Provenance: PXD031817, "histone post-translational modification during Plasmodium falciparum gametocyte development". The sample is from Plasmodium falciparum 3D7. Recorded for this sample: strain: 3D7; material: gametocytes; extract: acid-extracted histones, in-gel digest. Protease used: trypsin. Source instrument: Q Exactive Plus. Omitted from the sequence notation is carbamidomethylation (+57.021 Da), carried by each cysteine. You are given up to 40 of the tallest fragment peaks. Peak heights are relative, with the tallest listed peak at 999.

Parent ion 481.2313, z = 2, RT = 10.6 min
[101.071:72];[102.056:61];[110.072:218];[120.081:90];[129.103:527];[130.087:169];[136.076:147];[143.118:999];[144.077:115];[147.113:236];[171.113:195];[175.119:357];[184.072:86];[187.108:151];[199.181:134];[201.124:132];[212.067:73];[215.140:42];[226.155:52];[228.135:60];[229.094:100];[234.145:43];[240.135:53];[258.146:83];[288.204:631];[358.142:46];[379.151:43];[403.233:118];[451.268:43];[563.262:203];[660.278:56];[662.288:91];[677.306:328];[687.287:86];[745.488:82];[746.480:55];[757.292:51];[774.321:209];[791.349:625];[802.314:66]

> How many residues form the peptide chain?
8 residues.

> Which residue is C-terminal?
R (arginine).

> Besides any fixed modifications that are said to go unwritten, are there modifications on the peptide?
No, none to report.

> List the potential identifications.
1. GLNNCDIR, 99%

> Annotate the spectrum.
143.118: a2, 171.113: b2, 175.119: y1, 228.135: int LN, 229.094: int NN, 288.204: y2, 403.233: y3, 563.262: y4, 660.278: y5-NH3, 677.306: y5, 774.321: y6-NH3, 791.349: y6

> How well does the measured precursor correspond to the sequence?
The calculated m/z equals 481.2296; accordingly, the error equals +3.5 ppm.